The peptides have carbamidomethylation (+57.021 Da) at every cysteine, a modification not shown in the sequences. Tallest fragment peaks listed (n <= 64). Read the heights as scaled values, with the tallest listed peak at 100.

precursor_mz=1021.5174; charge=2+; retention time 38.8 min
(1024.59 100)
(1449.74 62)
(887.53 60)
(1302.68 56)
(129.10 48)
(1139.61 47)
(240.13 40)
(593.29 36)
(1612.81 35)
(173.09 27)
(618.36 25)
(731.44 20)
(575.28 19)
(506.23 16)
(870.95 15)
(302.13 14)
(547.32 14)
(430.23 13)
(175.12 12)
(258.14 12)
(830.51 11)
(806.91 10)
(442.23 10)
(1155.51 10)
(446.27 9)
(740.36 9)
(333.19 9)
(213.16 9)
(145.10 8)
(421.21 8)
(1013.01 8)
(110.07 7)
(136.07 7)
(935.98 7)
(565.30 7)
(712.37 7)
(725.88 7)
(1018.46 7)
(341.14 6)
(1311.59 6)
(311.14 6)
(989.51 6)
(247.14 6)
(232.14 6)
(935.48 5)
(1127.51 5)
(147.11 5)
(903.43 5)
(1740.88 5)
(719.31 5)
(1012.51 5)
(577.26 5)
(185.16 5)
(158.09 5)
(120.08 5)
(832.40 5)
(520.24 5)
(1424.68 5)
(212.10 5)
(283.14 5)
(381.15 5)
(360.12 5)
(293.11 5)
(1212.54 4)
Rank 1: TAEKYFYDHGVIATLTGR
Conf.: 99%
Alternative assignments: -
Mods: none | Molecular formula: C93H140N24O28 | Mass error: -3.3 ppm | Share of listed intensity explained: 85% | Bond coverage: 16 of 17 | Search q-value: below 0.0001 | Taxon: Prevotella intermedia | Observed mass: 2041.020 Da | Residues the ladder does not order: T1-A2
Peak identities:
1024.59  y_10
1449.74  y_13
887.53  y_9
1302.68  y_12
1139.61  y_11
240.13  int(EK-H2O)
593.29  b_5
1612.81  y_14
173.09  b_2
618.36  y_6
731.44  y_7
575.28  b_5-H2O
870.95  y_15^2+
302.13  b_3
547.32  y_5
430.23  b_4
175.12  y_1
258.14  int(EK)
830.51  y_8
806.91  y_14^2+
1155.51  b_9
446.27  y_4
740.36  b_6
333.19  y_3
213.16  int(VI)
145.10  a_2
421.21  int(EKY)
1013.01  precursor-NH3^2+
110.07  imm. H
136.07  imm. Y
935.98  y_16^2+ M+1
565.30  a_5
712.37  a_6
1018.46  b_8
1311.59  b_11
311.14  int(YF)
232.14  y_2
935.48  y_16^2+
1127.51  a_9
903.43  b_7
1012.51  precursor-H2O^2+
185.16  int(VI-CO)
158.09  y_1-NH3
120.08  imm. F
1424.68  b_12
283.14  int(YF-CO)
1212.54  b_10

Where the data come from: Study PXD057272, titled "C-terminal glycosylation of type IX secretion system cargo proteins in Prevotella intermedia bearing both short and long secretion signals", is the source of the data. The biological source of the sample is Prevotella intermedia ATCC 25611 = DSM 20706. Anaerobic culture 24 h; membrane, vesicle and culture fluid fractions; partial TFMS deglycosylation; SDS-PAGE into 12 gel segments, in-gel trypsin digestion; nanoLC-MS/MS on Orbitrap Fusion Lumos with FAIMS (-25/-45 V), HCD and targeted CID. Sample conditions: strain: ATCC 25611; medium: brain-heart infusion and tryptic soy broth with hemin, vitamin K and cysteine; time: 24 h growth. For digestion, trypsin was used. The mass spectrometer used for acquisition was Orbitrap Fusion Lumos.